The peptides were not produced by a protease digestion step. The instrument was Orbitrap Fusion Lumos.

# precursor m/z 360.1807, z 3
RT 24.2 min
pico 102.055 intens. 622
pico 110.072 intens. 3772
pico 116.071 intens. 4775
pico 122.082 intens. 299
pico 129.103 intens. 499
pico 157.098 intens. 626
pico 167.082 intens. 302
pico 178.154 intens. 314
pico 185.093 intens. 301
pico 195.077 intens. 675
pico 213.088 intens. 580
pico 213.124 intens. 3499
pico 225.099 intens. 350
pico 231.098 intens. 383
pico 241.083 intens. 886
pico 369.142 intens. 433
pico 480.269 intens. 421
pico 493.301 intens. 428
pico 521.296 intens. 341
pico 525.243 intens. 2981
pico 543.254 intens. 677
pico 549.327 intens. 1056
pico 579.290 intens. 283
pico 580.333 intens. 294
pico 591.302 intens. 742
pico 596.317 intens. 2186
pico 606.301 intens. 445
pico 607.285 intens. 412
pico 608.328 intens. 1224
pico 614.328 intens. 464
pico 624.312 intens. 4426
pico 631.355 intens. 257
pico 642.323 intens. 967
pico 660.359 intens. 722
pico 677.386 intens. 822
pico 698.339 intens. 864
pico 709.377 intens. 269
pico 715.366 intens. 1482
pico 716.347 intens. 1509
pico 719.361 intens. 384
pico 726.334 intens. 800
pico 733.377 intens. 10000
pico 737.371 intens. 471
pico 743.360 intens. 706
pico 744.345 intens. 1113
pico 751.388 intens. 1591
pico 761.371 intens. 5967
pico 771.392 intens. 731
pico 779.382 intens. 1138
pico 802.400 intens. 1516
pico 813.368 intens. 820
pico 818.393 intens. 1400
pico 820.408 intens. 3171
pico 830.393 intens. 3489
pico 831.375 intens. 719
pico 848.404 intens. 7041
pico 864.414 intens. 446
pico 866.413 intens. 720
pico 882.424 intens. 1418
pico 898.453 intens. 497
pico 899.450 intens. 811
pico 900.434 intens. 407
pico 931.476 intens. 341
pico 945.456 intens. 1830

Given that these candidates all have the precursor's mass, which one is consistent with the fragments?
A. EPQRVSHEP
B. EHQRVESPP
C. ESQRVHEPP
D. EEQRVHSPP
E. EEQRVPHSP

D, namely EEQRVHSPP. Looking at matched b and y ions, we get 1 for A, 4 for B, 4 for C, 6 for D and 3 for E.

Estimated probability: 99%
Fragment ions: 102.055: a1, 110.072: H immonium, 116.071: y1, 157.098: internal SP-CO, 167.082: internal SP-H2O, 185.093: internal SP, 213.124: y2, 225.099: internal HS, 231.098: a2, 241.083: b2-H2O, 369.142: b3-H2O, 480.269: internal RVHS, 521.296: internal QRVH, 525.243: b4-H2O, 543.254: b4, 614.328: a5, 624.312: b5-H2O, 642.323: b5, 751.388: a6, 761.371: b6-H2O, 779.382: b6, 848.404: b7-H2O, 866.413: b7, 931.476: y8-H2O, 945.456: b8-H2O